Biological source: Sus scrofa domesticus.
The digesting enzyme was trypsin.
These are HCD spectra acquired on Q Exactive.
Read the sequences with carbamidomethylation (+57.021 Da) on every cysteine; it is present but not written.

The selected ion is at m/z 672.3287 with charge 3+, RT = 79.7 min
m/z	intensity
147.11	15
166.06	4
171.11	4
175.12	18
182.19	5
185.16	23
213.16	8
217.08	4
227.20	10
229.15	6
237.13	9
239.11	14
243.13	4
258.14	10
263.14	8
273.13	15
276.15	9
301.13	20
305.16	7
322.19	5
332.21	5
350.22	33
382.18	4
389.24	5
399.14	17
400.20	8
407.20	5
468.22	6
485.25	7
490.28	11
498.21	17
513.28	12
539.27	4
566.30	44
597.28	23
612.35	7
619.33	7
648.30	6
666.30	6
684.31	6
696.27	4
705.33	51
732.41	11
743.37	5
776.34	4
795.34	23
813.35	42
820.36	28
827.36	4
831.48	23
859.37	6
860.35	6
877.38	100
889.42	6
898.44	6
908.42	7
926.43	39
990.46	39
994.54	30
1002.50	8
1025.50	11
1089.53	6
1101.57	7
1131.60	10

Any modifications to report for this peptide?
Reportable modification: yes; deamidation on N12.

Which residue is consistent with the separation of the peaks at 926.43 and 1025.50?
Observed difference: 99.07. Matching residue: valine (V). Residue mass: 99.07.

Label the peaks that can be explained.
175.12  y1
322.19  y2
485.25  y3
648.30  y4
705.33  y5
820.36  y6
877.38  y7
990.46  y8
1089.53  y9
239.11  b2
399.14  b3
498.21  b4
597.28  b5
684.31  b6
813.35  b7
926.43  b8
1025.50  b9
305.16  y2-NH3
468.22  y3-NH3
860.35  y7-NH3
666.30  b6-H2O
795.34  b7-H2O
908.42  b8-H2O
898.44  a8
171.11  int(IG)
185.16  int(LV-CO)
213.16  int(LV)
217.08  int(SE)
243.13  int(EL)

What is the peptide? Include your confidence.
1. THCVVSELVIGN(deam)GYYFR (secure, 99%)

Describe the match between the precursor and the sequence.
Error +1.2 ppm vs. calculated m/z 672.3279.

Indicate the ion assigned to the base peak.
The ion y7 accounts for m/z 877.38: the last 7 residues (GNGYYFR), charge 1+.

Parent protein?
Myosin-binding protein C, cardiac-type (A0A8D1JYK6), residues 1307 to 1323; the same sequence is also encoded elsewhere (other genes: 26).

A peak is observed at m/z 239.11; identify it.
The annotation at m/z 239.11 is b2, which stands for the first 2 residues (TH), charge 1+.